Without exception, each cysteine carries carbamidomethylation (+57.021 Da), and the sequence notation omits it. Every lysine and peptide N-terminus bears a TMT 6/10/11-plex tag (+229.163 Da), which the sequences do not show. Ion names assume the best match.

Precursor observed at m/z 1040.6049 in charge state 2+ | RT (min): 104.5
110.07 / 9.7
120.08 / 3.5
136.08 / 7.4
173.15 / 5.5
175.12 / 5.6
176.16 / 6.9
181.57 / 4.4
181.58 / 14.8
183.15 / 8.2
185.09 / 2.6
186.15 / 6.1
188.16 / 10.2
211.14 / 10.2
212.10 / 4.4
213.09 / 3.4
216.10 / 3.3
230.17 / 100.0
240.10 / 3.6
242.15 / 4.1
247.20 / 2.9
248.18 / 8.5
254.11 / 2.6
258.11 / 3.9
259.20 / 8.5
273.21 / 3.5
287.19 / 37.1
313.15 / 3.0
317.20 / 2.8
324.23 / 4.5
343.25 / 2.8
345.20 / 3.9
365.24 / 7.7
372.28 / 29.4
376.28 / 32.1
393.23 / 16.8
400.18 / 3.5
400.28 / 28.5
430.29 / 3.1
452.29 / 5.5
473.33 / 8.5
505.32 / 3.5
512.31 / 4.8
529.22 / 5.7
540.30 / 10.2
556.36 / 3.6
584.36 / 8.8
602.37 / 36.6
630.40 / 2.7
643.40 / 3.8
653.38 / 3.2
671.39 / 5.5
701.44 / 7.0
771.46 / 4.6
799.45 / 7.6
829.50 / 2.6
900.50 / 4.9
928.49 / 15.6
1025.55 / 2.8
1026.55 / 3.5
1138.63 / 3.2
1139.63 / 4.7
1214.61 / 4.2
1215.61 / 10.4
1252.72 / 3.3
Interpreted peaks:
y(1) +K 376.28
y(2) +E 505.32
y(3) +P 602.37
y(4) +V 701.44
y(5) +Q 829.50
b(1) +G 287.19
b(2) +L 400.28
b(4) +PS 584.36
b(5) +S 671.39
b(6) +Q 799.45
b(7) +E 928.49
b(8) +P 1025.55
b(9) +L 1138.63
b(5)-H2O 653.38
a(1) 259.20
a(2) 372.28
a(4) 556.36
a(5) 643.40
a(6) 771.46
a(7) 900.50
int(PLL) 324.23
int(PSSQ) 400.18
int(PLLQ) 452.29
int(PSSQE) 529.22
tag ion 230.17
b(8) iso1 1026.55
Candidate: GLPSSQEPLLQVPEK
Probability correct: 0.99
Chemical formula: C88[13C]8H160N20[15N]2O28
Calculated monoisotopic mass: 2079.1982 Da
Error: -1.4 ppm
Observed mass: 2079.195 Da
Stretches of unproven order: P3-S4

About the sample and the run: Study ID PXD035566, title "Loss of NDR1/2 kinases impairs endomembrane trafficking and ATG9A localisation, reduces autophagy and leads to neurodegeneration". The sample material stems from Mus musculus. Recorded for this sample: strain: C57BL/6J background; material: hippocampus; time: postnatal day 20; extract: total proteome (phospho-enrichment flow-through), high-pH reversed-phase fraction; tmt mix: 5 control and 5 Ndr1/2 double knockout hippocampi; fraction: high-pH fraction 4. The proteins had been digested by trypsin. The mass spectrometer used was Orbitrap Eclipse, with HCD as the fragmentation method.